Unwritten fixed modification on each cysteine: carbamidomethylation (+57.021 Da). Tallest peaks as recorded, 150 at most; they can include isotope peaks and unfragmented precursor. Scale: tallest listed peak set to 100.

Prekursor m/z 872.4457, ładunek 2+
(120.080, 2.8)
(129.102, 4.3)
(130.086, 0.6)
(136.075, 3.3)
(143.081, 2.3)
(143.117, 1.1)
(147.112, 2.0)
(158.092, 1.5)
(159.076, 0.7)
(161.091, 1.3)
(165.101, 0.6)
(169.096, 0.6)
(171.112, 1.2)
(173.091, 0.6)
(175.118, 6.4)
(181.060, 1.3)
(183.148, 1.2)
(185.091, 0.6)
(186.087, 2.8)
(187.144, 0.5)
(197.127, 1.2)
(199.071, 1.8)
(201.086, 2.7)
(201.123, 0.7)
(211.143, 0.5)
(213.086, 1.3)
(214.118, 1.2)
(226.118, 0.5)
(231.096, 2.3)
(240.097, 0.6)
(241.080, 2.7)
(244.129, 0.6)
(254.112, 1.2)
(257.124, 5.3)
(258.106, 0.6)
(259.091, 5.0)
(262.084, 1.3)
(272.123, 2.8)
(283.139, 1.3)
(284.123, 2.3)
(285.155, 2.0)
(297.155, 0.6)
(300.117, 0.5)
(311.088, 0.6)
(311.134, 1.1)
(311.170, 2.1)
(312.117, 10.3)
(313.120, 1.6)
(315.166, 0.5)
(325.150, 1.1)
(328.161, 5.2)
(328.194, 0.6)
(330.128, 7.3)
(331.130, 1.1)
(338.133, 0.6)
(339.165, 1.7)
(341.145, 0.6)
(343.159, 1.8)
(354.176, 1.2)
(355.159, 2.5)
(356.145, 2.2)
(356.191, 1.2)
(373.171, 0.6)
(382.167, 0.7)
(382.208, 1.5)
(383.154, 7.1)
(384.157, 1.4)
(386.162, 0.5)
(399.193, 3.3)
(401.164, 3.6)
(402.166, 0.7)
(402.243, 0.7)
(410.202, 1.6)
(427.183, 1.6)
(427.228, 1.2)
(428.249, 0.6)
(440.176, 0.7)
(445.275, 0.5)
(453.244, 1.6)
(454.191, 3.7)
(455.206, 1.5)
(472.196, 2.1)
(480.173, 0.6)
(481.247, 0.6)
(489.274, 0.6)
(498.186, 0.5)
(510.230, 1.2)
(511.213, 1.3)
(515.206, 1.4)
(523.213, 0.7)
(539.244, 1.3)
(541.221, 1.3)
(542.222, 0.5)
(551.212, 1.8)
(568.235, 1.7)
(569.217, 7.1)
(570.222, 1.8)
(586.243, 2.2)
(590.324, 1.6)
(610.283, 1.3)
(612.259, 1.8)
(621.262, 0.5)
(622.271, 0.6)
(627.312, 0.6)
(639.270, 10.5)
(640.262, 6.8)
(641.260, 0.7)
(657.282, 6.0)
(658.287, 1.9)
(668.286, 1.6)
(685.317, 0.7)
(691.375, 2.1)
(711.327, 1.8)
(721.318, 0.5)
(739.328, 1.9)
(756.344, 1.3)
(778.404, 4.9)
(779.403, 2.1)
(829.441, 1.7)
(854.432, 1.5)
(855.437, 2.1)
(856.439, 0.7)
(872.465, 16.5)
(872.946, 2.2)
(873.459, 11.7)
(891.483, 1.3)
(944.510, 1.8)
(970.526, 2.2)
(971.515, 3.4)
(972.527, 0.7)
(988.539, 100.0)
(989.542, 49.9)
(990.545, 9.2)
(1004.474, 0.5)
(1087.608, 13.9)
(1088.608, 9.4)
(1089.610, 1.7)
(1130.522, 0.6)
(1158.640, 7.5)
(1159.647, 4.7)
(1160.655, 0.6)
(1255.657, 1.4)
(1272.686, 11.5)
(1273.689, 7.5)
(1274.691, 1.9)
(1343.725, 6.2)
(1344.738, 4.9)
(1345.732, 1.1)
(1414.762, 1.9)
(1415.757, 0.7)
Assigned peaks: 143.081 -> int AA | 143.117 -> int AV-CO | 158.092 -> y1-NH3 | 171.112 -> int AV | 173.091 -> int EA-CO | 175.118 -> y1 | 183.148 -> int PI-CO | 186.087 -> int AN | 197.127 -> int VP | 201.086 -> int EA | 201.123 -> int IS | 211.143 -> int PI | 214.118 -> int AAA | 231.096 -> a2 | 241.080 -> b2-H2O | 254.112 -> int EAA-H2O | 257.124 -> int AAN | 259.091 -> b2 | 272.123 -> int EAA | 285.155 -> int NAV | 312.117 -> b3-H2O | 313.120 -> b3-H2O 13C | 315.166 -> int SGGI | 328.161 -> int AAAN | 328.194 -> y3-NH3 | 330.128 -> b3 | 331.130 -> b3 13C | 343.159 -> int EAAA | 356.191 -> int ANAV | 373.171 -> a4 | 382.208 -> int NAVP | 383.154 -> b4-H2O | 384.157 -> b4-H2O 13C | 401.164 -> b4 | 402.166 -> b4 13C | 402.243 -> y4 | 454.191 -> b5-H2O | 472.196 -> b5 | 489.274 -> y5 | 568.235 -> b6-H2O | 569.217 -> b6-NH3 | 570.222 -> b6-NH3 13C | 586.243 -> b6 | 590.324 -> y6 | 639.270 -> b7-H2O | 640.262 -> b7-NH3 | 641.260 -> b7-NH3 13C | 657.282 -> b7 | 658.287 -> b7 13C | 691.375 -> y7 | 739.328 -> b8-NH3 | 756.344 -> b8 | 778.404 -> y8 | 779.403 -> y8 13C | 891.483 -> y9 | 970.526 -> y10-H2O | 971.515 -> y10-NH3 | 972.527 -> y10-NH3 13C | 988.539 -> y10 | 989.542 -> y10 13C | 990.545 -> y10 13C2 | 1087.608 -> y11 | 1088.608 -> y11 13C | 1089.610 -> y11 13C2 | 1158.640 -> y12 | 1159.647 -> y12 13C | 1160.655 -> y12 13C2 | 1255.657 -> y13-NH3 | 1272.686 -> y13 | 1273.689 -> y13 13C | 1274.691 -> y13 13C2 | 1343.725 -> y14 | 1344.738 -> y14 13C | 1345.732 -> y14 13C2 | 1414.762 -> y15 | 1415.757 -> y15 13C
Suggested sequence: EEAAANAVPISTTSGGIR (0.99)
Modifications: none
Formula: C72H122N22O28
Monoisotopic mass: 1742.8799 Da
Explained intensity: 77%
Bond coverage: 14 of 17
Organism: Phaeodactylum tricornutum
Measured neutral mass: 1742.877 Da

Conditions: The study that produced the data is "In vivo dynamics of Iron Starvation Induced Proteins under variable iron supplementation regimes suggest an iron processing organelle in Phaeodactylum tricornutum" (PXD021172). Derived from Phaeodactylum tricornutum. Sample details: material: cells. Proteins were subjected to digestion with trypsin. The instrument was Q Exactive Plus.